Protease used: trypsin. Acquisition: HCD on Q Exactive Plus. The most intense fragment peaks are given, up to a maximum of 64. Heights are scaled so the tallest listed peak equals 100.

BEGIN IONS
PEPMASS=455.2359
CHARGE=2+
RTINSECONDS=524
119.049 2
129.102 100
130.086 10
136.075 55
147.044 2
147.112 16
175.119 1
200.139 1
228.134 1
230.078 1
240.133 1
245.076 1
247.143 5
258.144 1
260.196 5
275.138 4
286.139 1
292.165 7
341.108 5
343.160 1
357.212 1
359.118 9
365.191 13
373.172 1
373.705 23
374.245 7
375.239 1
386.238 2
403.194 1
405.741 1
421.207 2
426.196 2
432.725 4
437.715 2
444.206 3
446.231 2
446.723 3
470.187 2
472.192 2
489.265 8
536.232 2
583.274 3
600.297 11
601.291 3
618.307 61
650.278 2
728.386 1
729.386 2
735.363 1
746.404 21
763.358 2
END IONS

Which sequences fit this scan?
YKEDNLK, very high

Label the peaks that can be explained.
- y1-H2O+, 129.102
- y1-NH3+, 130.086
- imm. Y, 136.075
- y1+, 147.112
- int(NL-CO), 200.139
- int(NL), 228.134
- int(DN), 230.078
- int(KE-H2O), 240.133
- int(ED), 245.076
- int(KE), 258.144
- y2+, 260.196
- b2-NH3+, 275.138
- b2+, 292.165
- int(EDN-H2O), 341.108
- int(DNL), 343.160
- y3-NH3+, 357.212
- int(EDN), 359.118
- y6-NH3++, 365.191
- int(KED), 373.172
- y6++, 373.705
- b3-H2O+, 403.194
- b3+, 421.207
- parent-H2O++, 446.231
- parent-NH3++, 446.723
- y4+, 489.265
- b4+, 536.232
- y5-H2O+, 600.297
- y5+, 618.307
- b5+, 650.278
- y6-H2O+, 728.386
- a6+, 735.363
- y6+, 746.404
- b6+, 763.358

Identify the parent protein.
Patatin (AXG93_3943s1250, A0A176WD98), residues 128 to 134.

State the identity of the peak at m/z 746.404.
m/z 746.404, ion y6+, the last 6 residues (KEDNLK), charge 1+.

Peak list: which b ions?
b2, b3, b4, b5 and b6.

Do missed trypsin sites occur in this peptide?
Cleavage did not occur after K2; the total is 1.